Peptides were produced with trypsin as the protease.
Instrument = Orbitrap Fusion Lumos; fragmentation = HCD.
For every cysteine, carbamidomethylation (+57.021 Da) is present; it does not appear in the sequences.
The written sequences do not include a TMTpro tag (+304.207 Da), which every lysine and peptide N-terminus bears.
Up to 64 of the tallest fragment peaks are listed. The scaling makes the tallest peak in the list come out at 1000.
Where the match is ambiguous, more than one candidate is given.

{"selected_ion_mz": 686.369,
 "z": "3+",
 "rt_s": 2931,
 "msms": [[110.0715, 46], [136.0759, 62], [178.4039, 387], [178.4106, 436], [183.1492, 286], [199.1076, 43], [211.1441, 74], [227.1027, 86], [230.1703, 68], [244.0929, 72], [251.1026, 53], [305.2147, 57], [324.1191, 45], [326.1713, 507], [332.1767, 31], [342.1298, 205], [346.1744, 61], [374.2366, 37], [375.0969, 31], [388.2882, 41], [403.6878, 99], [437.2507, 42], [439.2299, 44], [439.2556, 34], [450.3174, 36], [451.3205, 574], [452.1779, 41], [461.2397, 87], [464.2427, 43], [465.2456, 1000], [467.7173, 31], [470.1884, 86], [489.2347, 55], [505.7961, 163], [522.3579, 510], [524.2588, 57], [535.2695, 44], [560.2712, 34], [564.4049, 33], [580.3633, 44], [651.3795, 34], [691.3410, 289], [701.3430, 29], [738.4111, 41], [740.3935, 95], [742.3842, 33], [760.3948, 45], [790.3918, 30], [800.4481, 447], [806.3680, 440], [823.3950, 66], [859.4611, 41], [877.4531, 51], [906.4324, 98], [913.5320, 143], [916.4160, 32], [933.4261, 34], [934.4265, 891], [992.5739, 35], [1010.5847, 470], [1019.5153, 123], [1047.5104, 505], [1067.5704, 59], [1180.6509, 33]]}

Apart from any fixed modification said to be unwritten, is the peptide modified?
No, none.

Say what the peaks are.
451.3205 → y1 +K
522.3579 → y2 +A
800.4481 → y4 +DY
913.5320 → y5 +L
1010.5847 → y6 +P
505.7961 → y6 2+
465.2456 → b1 +C
691.3410 → b3 +PE
806.3680 → b4 +D
934.4265 → b5 +Q
1047.5104 → b6 +L
992.5739 → y6-H2O
916.4160 → b5-H2O
437.2507 → a1
906.4324 → a5
1019.5153 → a6
183.1492 → int LP-CO
199.1076 → int PE-CO
211.1441 → int LP
227.1027 → int PE
244.0929 → int DQ
324.1191 → int PED-H2O
326.1713 → int PLD
342.1298 → int PED
439.2556 → int LPLD
470.1884 → int PEDQ
489.2347 → int PLDY
560.2712 → int PLDYA
136.0759 → imm(Y)
305.2147 → whole tag

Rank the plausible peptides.
CPEDQLPLDYAK
Match confidence: 99%

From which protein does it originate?
TNF receptor-associated factor 4 (TRAF4, Q9BUZ4), residues 54 to 65.